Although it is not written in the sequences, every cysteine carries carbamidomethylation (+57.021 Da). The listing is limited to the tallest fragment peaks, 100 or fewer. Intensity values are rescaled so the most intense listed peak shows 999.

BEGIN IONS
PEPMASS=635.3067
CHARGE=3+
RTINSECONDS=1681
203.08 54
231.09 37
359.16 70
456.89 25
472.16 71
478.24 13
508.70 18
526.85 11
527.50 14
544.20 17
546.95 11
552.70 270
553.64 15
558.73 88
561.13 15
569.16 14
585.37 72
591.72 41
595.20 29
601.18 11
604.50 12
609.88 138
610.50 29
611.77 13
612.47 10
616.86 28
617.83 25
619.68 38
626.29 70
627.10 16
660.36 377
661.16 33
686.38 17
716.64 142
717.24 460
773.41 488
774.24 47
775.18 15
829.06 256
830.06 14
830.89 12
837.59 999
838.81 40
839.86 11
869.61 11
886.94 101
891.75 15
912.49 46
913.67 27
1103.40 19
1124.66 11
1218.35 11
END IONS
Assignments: [(609.88, "y10++"), (660.36, "y11++ +T"), (717.24, "y12++ +I"), (773.41, "y13++ +I"), (837.59, "y14++ +Q"), (558.73, "y14+++"), (886.94, "y15++ +V"), (591.72, "y15+++"), (231.09, "b2+ +MV"), (359.16, "b3+ +Q"), (472.16, "b4+ +I"), (585.37, "b5+ +I"), (203.08, "a2+"), (552.70, "y9++ or y14-H2O+++")]
Shortlist:
1. MVQIITDSTCDISHQR (99%)
PTMs: only the fixed ones; Elemental formula: C77H130N24O28S2; Calculated mass: 1902.8928 Da; Precursor error: +2.9 ppm; Cleavages seen: 6 of 15; Protein: DegV domain-containing protein (CLNEO_20180, A0A136WE38); Residues: 1-16; Precursor neutral mass: 1902.898 Da

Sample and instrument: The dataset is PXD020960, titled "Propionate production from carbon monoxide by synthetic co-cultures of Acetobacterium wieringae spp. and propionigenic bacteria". Species in the dataset: Acetobacterium wieringae and Anaerotignum neopropionicum DSM 3847. Digested with trypsin. The spectra come from LTQ Orbitrap, and fragmentation was by CID. MS2 resolution: low (0.5 m/z tolerance).